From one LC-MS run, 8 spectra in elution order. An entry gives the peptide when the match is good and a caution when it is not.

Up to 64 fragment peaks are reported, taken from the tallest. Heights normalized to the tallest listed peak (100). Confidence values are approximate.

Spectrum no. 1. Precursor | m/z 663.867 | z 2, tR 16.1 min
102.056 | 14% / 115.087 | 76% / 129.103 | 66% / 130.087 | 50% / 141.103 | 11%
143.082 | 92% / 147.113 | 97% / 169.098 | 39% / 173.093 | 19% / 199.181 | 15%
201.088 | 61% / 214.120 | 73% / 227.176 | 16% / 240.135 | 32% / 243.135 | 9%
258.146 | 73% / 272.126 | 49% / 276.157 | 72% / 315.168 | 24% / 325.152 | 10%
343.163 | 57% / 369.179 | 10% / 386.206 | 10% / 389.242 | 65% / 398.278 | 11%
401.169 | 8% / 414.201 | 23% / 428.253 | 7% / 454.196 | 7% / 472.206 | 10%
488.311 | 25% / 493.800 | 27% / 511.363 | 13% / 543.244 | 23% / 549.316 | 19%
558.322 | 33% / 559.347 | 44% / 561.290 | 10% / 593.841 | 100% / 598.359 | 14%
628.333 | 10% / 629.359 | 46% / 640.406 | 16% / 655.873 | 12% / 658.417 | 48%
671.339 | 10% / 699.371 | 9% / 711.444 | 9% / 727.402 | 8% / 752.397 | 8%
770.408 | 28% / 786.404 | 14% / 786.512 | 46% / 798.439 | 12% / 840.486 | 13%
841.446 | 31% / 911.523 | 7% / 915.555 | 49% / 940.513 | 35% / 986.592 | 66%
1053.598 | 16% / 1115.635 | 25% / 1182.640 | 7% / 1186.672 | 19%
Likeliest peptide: ILVSQPQPTSEK
Confidence in the match: 0.80
Runners-up: something unlisted (0.20)
Interpreted peaks: 102.056 is Imm-E, 129.103 is y1-H2O, 130.087 is y1-NH3, 147.113 is y1, 199.181 is a2, 227.176 is b2, 258.146 is y2-H2O, 276.157 is y2, 561.290 is y5, 671.339 is y6-H2O, 786.404 is y7

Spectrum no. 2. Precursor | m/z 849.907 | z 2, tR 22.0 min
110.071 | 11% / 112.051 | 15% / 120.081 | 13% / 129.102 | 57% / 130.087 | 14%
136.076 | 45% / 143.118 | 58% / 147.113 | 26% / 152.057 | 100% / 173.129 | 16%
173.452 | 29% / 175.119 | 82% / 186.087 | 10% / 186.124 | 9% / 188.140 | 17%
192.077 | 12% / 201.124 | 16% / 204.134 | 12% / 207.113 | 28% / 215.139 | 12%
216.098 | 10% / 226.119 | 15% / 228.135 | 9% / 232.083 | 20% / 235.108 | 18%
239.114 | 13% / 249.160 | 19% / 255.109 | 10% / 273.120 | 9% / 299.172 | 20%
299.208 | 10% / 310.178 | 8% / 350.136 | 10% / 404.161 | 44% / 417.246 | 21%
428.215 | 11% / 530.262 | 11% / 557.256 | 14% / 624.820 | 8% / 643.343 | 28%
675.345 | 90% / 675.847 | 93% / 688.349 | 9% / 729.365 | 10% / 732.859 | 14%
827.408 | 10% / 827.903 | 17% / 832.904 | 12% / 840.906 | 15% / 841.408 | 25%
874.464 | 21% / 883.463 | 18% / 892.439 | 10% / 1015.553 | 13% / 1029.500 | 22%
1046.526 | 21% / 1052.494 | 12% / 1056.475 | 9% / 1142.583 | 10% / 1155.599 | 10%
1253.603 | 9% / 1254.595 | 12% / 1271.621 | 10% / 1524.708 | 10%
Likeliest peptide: AYDTNAYTRPEIER
Confidence in the match: 0.90
Runners-up: none
Matched intensity: 39%
Interpreted peaks: 136.076 is Imm-Y, 175.119 is y1, 207.113 is a2, 235.108 is b2, 350.136 is b3, 417.246 is y3, 624.820 is y10++, 643.343 is y5, 675.345 is y11++, 675.847 is y11++ M+1, 732.859 is y12++, 840.906 is prec-H2O++, 841.408 is prec-H2O++ M+1, 883.463 is y7-NH3, 1046.526 is y8-NH3, 1056.475 is b9, 1524.708 is b13

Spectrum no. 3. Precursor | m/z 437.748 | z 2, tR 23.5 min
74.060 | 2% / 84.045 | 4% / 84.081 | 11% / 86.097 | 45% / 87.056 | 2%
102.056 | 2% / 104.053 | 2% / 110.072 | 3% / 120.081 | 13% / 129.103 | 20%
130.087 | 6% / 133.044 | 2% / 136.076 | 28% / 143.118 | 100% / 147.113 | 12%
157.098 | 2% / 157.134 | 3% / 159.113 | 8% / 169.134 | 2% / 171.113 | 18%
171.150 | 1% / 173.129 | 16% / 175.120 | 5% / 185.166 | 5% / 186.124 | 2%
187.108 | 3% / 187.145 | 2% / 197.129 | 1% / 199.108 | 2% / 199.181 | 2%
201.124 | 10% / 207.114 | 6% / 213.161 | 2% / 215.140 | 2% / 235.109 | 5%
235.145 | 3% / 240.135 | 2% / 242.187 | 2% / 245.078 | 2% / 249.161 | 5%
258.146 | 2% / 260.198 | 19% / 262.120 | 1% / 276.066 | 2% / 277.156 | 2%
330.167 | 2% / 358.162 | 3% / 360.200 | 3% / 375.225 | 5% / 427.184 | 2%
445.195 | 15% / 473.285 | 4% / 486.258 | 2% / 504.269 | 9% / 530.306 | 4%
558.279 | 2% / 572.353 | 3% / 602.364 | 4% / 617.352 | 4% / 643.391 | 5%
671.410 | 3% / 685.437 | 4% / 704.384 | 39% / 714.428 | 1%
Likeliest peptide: AVSIEDIK
Confidence in the match: 0.95
Runners-up: none
Matched intensity: 73%
Interpreted peaks: 84.045 is Imm-E-H2O, 84.081 is Imm-K-NH3, 86.097 is Imm-L/I, 102.056 is Imm-E, 129.103 is y1-H2O, 130.087 is y1-NH3, 143.118 is a2, 147.113 is y1, 159.113 is internal-VS-CO, 171.113 is b2, 173.129 is internal-SI-CO, 187.108 is internal-VS, 201.124 is internal-SI, 240.135 is b3-H2O, 242.187 is y2-H2O, 245.078 is internal-ED, 258.146 is b3, 260.198 is y2, 330.167 is internal-SIE, 358.162 is internal-IED, 375.225 is y3, 445.195 is internal-SIED, 486.258 is y4-H2O, 504.269 is y4, 617.352 is y5, 704.384 is y6

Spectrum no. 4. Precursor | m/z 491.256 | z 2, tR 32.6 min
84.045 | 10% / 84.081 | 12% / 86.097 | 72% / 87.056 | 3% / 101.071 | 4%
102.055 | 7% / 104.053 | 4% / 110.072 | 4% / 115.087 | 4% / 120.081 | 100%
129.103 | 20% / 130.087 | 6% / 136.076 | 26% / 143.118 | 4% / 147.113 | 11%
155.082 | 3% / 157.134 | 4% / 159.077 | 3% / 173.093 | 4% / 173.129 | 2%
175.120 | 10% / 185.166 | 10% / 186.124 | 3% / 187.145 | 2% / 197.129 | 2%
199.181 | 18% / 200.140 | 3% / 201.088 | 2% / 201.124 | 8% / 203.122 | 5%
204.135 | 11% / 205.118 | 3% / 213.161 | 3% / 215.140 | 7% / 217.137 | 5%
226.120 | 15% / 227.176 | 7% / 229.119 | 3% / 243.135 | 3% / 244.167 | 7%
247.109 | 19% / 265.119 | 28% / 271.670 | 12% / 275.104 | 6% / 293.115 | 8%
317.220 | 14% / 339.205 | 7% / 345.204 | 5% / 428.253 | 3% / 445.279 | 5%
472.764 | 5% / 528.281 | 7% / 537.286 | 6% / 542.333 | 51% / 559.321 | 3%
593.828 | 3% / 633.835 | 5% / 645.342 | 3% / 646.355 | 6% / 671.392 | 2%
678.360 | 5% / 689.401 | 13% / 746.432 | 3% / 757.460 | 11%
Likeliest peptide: EYFPQIGK
Confidence in the match: 0.98
Runners-up: none
Matched intensity: 68%
Interpreted peaks: 84.045 is Imm-E-H2O, 84.081 is Imm-K-NH3, 86.097 is Imm-L/I, 101.071 is Imm-Q, 102.055 is a1, 120.081 is Imm-F, 129.103 is y1-H2O, 130.087 is y1-NH3, 136.076 is Imm-Y, 147.113 is y1, 186.124 is y2-H2O, 204.135 is y2, 226.120 is internal-PQ, 265.119 is a2, 271.670 is y5++, 275.104 is b2-H2O, 293.115 is b2, 317.220 is y3, 339.205 is internal-PQI, 345.204 is y6++, 428.253 is y4-NH3, 445.279 is y4, 542.333 is y5, 689.401 is y6

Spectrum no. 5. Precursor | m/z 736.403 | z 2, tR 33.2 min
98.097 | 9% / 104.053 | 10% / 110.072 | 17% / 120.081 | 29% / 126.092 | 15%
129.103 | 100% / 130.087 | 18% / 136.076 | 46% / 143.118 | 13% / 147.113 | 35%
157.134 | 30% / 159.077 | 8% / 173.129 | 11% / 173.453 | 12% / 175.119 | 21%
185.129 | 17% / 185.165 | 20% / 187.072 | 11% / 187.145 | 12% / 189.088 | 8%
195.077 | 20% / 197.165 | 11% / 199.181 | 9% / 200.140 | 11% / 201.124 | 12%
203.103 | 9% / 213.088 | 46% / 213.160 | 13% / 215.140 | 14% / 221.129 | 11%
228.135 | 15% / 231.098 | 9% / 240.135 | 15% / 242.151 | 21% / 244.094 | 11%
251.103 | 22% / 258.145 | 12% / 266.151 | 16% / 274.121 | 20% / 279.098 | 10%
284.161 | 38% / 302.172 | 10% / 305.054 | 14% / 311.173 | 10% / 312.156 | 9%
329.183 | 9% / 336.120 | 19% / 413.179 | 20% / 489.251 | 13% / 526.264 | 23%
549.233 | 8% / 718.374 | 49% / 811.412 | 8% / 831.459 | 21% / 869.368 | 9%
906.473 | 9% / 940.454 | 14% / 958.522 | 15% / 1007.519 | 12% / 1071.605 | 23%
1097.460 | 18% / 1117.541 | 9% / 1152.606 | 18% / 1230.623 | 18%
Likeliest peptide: KILELNLNEEEK
Confidence in the match: 0.85
Runners-up: something unlisted (0.15)
Matched intensity: 17%
Interpreted peaks: 129.103 is y1-H2O, 130.087 is y1-NH3, 147.113 is y1, 258.145 is y2-H2O, 1117.541 is y9, 1230.623 is y10

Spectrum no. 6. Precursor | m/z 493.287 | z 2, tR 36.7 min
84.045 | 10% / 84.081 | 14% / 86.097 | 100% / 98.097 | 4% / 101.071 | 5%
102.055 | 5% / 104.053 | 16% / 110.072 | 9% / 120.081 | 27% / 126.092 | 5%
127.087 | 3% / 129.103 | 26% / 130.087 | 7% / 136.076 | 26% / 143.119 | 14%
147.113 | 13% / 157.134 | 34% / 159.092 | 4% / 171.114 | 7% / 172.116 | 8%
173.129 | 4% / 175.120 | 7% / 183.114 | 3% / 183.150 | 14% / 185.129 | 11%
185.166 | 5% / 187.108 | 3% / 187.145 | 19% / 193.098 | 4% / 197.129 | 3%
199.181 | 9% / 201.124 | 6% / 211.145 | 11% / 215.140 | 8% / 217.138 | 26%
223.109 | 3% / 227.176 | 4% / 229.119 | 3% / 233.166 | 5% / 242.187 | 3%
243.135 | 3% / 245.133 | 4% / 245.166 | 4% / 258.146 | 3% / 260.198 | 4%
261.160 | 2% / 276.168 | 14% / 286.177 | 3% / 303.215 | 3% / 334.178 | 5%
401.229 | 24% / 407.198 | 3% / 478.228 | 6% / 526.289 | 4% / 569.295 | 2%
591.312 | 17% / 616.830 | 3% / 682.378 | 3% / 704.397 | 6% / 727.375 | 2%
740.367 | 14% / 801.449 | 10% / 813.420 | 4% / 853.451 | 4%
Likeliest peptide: ALPLLSDTR
Confidence in the match: 0.95
Runners-up: none
Matched intensity: 37%
Interpreted peaks: 86.097 is Imm-L/I, 157.134 is a2, 175.120 is y1, 185.129 is b2, 276.168 is y2, 401.229 is y7++, 478.228 is y4, 526.289 is internal-PLLSD, 591.312 is y5, 704.397 is y6, 801.449 is y7

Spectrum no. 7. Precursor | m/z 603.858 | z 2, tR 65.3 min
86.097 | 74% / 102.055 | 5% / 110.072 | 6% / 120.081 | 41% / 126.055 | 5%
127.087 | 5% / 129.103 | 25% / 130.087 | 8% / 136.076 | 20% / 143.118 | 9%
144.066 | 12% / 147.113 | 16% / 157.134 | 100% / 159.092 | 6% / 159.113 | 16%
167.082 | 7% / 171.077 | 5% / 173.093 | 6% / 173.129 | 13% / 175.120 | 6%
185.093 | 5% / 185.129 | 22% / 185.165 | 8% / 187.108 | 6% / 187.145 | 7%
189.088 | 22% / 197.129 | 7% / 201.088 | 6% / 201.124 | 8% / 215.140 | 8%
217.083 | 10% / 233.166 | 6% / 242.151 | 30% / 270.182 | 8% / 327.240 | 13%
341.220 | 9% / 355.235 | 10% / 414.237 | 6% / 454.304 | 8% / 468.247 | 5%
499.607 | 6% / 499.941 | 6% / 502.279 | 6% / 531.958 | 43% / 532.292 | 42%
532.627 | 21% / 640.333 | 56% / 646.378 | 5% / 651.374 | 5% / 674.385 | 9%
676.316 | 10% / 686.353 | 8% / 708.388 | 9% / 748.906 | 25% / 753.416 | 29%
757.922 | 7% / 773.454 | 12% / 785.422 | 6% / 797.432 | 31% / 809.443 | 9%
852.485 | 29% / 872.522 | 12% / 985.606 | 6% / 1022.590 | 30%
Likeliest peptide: IAVAYAALSTVK
Confidence in the match: 0.40
Runners-up: something unlisted (0.60)
Interpreted peaks: 86.097 is Imm-L/I, 129.103 is y1-H2O, 130.087 is y1-NH3, 136.076 is Imm-Y, 147.113 is y1, 157.134 is a2, 185.129 is b2, 242.151 is internal-AVA, 327.240 is a4, 355.235 is b4, 773.454 is b8, 852.485 is y8, 1022.590 is y10

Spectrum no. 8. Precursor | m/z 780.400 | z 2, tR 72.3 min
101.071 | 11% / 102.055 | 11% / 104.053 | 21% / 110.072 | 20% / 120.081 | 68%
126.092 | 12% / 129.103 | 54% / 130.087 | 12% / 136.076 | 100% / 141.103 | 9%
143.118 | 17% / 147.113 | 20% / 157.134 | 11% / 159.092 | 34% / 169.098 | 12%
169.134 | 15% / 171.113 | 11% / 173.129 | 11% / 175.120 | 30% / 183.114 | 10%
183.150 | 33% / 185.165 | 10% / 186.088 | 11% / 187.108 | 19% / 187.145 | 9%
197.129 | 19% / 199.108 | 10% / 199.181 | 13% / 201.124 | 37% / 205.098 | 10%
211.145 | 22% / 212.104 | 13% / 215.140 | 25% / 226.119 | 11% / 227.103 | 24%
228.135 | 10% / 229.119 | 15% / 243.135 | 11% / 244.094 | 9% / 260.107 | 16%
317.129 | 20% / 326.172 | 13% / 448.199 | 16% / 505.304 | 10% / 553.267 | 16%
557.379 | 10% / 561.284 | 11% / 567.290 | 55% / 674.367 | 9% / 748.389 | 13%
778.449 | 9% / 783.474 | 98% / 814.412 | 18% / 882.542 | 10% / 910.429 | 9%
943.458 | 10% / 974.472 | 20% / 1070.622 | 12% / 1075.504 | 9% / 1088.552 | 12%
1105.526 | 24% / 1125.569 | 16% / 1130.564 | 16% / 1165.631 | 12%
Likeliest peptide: FGIWIEPEMVNPK
Confidence in the match: 0.25
Runners-up: FGLWIEPEMVNPK (0.25); something unlisted (0.50)
I/L variants: identical fragment masses.
Interpreted peaks (best match): 102.055 is Imm-E, 104.053 is Imm-M, 120.081 is Imm-F, 129.103 is y1-H2O, 130.087 is y1-NH3, 147.113 is y1, 159.092 is Imm-W, 205.098 is b2, 814.412 is y7, 943.458 is y8

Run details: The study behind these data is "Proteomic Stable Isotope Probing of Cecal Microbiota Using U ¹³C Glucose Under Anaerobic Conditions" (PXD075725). Proteomic stable isotope probing was used to identify active members of mouse cecal microbiota that assimilate carbon from glucose. Cecal microbiota were incubated anaerobically in deoxygenated M9 medium with 100% U-13C glucose, and proteins were analysed by metaproteomics to measure 13C incorporation. Experimental condition: organism: mouse cecal microbiota; treatment: 100% U-13C glucose labelling; medium: deoxygenated M9 medium with 0.3 g/L sodium thioglycolate; setting: anaerobic incubation. The peptides come from proteins digested with trypsin. Instrument: Orbitrap Fusion Lumos (fragmentation by HCD).